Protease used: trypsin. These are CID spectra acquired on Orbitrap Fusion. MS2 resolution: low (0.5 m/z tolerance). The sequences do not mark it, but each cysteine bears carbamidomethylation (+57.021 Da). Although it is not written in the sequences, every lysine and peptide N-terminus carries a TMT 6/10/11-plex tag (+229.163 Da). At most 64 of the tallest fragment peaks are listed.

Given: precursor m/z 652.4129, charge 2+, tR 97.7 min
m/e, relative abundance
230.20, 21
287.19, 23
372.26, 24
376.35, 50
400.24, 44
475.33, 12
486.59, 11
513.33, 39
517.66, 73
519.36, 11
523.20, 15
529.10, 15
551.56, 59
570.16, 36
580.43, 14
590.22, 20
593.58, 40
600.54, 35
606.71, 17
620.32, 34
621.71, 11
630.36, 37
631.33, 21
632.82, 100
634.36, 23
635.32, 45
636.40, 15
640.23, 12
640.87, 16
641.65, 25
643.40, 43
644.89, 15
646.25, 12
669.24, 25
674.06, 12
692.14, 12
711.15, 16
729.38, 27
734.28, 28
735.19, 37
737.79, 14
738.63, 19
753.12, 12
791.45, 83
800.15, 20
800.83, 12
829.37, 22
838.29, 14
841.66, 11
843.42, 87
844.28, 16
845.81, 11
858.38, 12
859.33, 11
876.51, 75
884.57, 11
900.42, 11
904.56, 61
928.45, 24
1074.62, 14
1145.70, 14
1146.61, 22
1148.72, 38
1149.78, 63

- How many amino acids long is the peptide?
  Peptide length = 8 residues.

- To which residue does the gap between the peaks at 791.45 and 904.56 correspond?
  The residue matching the gap of 113.11 is leucine or isoleucine (L/I), residue mass 113.08.

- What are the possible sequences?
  {"GILGVCVK": 0.99}

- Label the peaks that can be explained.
  y5 = 791.45, y6 = 904.56, y1 = 376.35, y3 = 635.32, b2 = 400.24, precursor-H2O++ = 643.40, b3 = 513.33, b4 = 570.16, y4 = 734.28, b5 = 669.24, b7 = 928.45, a2 = 372.26, b1 = 287.19, b6 = 829.37, y3 13C = 636.40, y2 = 475.33

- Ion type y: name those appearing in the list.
  y1, y2, y3, y4, y5 and y6.

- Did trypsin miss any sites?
  The peptide contains none.

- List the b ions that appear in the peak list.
  b1, b2, b3, b4, b5, b6 and b7.

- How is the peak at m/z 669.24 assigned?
  At m/z 669.24: b5, corresponding to the first 5 residues (GILGV), charge 1+.